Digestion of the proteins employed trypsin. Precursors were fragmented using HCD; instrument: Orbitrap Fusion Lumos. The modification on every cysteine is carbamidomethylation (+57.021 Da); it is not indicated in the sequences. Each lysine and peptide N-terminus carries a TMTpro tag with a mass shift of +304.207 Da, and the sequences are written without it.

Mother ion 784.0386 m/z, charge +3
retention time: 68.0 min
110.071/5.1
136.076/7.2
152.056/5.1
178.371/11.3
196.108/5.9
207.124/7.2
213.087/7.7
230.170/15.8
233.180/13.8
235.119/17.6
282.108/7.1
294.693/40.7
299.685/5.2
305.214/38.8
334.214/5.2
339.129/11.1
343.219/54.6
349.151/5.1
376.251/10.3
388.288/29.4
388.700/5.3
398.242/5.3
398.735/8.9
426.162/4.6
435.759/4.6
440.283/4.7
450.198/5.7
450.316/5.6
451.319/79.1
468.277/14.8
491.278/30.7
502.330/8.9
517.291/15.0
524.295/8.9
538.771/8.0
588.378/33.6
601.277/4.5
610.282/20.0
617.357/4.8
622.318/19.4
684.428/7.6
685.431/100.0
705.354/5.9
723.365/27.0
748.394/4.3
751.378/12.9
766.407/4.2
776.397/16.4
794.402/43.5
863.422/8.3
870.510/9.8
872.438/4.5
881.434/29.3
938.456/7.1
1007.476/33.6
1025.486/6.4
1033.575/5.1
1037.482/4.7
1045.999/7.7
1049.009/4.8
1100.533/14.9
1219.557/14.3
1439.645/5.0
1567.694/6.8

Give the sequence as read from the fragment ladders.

Precursor m/z 784.0386, charge 3+, neutral mass 2349.094 Da.

y ladder, starting at 19.018 for water plus a proton, read from the C-terminus:
y1 451.319: +432.301 = K(+304.21)
y2 588.378: +137.059 = H
y3 685.431: +97.053 = P
y5 870.510: +185.079 = maybe A + N, or G + Q; order not shown
y6 1033.575: +163.065 = Y
Final y -> MH+: 1316.53 = a gap (residues unknown)

b ladder, starting at 1.007 for a proton, read from the N-terminus:
b1 376.251: +375.244 = A with the terminal +304.21
b2 491.278: +115.027 = D
b3 622.318: +131.040 = M
b4 723.365: +101.047 = T
b5 794.402: +71.037 = A
b6 881.434: +87.032 = S
b7 938.456: +57.022 = G

Across the two ladders, b 938.456 to the complement of y 1033.575: 379.08 = a gap (residues unknown)

Together the steps give ADMTASG{379.08}Y{185.079}PHK, with each open stretch written as its mass.

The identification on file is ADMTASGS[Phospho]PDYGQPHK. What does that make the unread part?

- S[Phospho]PD: calculated 379.078, observed 379.08
- GQ: calculated 185.080, observed 185.079
The whole peptide comes to 2349.096 Da, against 2349.094 measured.

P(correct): 0.99
Peak labels:
  685.431 y3
  451.319 y1
  343.219 y3^2+
  794.402 b5
  294.693 y2^2+
  305.214 tag ion
  1007.476 b8-H3PO4
  588.378 y2
  491.278 b2
  881.434 b6
  723.365 b4
  622.318 b3
  235.119 PH internal
  776.397 b5-H2O
  517.291 y6^2+
  1219.557 b10-H3PO4
  751.378 precursor-H3PO4^3+
  376.251 b1
  870.510 y5
  398.735 y4-NH3^2+
  863.422 b6-H2O
  213.087 PD internal
  207.124 PH-CO internal
  136.076 Imm-Y
  938.456 b7
  1567.694 b13-H3PO4
  705.354 b4-H2O
  349.151 YGQ internal
  1033.575 y6
  110.071 Imm-H
  1439.645 b12-H3PO4
  435.759 y5^2+
  766.407 a5